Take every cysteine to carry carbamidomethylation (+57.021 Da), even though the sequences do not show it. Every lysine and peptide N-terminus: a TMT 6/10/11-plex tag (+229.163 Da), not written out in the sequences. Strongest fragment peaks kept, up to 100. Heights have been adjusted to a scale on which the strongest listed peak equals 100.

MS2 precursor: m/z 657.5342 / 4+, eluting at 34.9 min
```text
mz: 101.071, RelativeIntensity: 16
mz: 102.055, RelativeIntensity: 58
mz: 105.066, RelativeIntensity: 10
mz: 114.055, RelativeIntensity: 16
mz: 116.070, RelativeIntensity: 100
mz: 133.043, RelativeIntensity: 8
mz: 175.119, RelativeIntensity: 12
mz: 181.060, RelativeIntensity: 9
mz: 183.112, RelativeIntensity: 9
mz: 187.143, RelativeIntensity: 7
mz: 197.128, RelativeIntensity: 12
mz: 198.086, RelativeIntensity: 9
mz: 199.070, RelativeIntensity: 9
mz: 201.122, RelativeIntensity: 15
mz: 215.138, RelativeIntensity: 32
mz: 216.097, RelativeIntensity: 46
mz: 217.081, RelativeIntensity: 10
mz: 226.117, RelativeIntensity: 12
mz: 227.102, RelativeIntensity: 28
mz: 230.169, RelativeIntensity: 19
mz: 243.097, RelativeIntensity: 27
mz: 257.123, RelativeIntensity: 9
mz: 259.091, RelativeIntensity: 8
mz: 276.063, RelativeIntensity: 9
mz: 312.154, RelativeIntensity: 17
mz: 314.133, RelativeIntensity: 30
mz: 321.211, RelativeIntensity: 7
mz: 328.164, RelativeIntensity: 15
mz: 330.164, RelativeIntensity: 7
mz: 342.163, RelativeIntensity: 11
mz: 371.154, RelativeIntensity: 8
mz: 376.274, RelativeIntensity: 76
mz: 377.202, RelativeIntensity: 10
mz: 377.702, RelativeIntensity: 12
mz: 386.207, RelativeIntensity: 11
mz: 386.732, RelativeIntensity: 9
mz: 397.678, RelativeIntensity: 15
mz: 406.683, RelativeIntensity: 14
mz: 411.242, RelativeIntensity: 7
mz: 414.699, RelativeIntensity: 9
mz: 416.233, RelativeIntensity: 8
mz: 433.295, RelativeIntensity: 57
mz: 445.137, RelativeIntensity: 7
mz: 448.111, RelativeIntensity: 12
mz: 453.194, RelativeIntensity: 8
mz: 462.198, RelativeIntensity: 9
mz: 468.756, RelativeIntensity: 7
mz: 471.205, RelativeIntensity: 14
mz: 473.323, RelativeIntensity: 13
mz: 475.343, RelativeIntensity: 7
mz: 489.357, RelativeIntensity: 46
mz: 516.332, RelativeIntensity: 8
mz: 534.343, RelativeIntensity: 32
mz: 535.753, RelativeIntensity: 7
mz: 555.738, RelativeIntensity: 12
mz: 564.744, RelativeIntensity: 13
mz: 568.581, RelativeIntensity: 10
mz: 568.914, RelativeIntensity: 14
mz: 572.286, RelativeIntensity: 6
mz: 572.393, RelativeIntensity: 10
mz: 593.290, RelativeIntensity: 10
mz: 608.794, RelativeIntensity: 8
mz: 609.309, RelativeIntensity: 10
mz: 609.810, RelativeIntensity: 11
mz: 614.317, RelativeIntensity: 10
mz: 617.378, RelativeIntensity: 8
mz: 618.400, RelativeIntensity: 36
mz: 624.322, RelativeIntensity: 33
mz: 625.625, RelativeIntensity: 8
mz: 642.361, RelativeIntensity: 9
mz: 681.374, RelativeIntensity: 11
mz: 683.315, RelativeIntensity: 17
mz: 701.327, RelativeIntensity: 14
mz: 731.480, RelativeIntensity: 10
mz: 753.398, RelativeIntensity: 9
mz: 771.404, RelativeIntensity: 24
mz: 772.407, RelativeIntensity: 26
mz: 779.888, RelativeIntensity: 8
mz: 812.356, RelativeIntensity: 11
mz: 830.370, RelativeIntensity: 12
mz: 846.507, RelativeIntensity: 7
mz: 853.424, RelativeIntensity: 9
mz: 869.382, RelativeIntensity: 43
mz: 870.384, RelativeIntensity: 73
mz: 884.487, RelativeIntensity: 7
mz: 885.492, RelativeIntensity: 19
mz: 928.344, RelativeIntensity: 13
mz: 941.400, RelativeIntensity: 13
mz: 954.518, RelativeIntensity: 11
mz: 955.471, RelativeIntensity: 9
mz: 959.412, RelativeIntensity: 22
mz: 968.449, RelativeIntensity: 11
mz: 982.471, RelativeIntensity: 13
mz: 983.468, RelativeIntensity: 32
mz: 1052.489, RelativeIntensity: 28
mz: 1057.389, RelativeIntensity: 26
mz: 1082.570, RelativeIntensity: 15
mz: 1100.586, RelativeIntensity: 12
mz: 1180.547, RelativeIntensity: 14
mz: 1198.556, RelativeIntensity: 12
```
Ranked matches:
#1 EGS(ph)SEEELDTLCDGDM(ox)TGK (prob. 0.65)
#2 EGSS(ph)EEELDTLCDGDM(ox)TGK (prob. 0.30)
The doubt is over which residue is modified.
Taxon: Danio rerio
Matched peaks (first sequence): 376.274 = y1+, 433.295 = y2+, 534.343 = y3+, 681.374 = y4+, 853.424 = y6+, 968.449 = y7+, 564.744 = y8++, 416.233 = b2+, 928.344 = b6+, 1057.389 = b7+, 516.332 = y3-H2O+, 617.378 = y4-CH4SO+, 555.738 = y8-H2O++, 572.286 = b4-H3PO4+, 701.327 = b5-H3PO4+, 830.370 = b6-H3PO4+, 959.412 = b7-H3PO4+, 102.055 = immonium E, 133.043 = immonium C(cam), 230.169 = cleaved tag

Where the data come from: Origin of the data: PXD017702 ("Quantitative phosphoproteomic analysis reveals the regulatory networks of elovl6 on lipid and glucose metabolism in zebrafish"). Organism(s): Danio rerio. Sample details: material: liver; extract: IMAC phosphopeptide enrichment; tmt mix: wild type and elovl6 knockout livers. Digestion of the proteins employed trypsin. Measured on Q Exactive Plus (HCD).